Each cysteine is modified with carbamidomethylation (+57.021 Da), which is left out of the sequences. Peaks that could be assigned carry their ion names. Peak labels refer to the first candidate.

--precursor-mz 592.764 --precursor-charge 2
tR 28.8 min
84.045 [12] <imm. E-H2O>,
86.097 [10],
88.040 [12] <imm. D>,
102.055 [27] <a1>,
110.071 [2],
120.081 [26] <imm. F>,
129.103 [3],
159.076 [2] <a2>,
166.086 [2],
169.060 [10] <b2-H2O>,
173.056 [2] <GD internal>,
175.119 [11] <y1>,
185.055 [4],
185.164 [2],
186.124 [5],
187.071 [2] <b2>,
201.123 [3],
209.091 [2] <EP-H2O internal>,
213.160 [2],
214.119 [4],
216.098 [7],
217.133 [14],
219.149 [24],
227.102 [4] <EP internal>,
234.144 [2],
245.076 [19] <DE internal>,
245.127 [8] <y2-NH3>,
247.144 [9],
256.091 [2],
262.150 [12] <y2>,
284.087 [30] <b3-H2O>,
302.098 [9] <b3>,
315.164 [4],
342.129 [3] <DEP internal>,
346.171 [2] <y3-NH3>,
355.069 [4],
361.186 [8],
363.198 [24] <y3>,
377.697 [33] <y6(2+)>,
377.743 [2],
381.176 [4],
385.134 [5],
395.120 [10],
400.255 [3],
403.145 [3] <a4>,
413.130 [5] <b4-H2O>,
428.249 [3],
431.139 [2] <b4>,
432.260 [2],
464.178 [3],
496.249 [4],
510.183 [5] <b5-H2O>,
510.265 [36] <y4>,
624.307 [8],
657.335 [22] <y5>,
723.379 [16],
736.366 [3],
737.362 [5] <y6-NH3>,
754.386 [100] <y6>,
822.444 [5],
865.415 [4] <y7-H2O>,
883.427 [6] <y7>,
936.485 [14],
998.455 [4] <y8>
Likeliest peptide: EGDEPFFTSR
Match probability: 0.99
Modified residues: none
Chemical formula: C52H73N13O19
Calculated mass: 1183.5146 Da
Bond coverage: 8 of 9
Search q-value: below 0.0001
Neutral mass: 1183.513 Da
Residues whose order the peaks leave open: E1-G2
Looks chimeric with: FVNVVQTYGR, charge 2, m/z 591.82; its peaks: b2 247.144, b3 361.186, y4 496.249, y5 624.307, y6 723.379, y7 822.444, y8 936.485

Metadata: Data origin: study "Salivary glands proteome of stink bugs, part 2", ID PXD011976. Sample from Nezara viridula. Experimental condition: material: salivary glands; sex and stage: mature female; extract: soluble protein extract, trypsin digest. Digestion enzyme: trypsin. The instrument was Q Exactive Plus.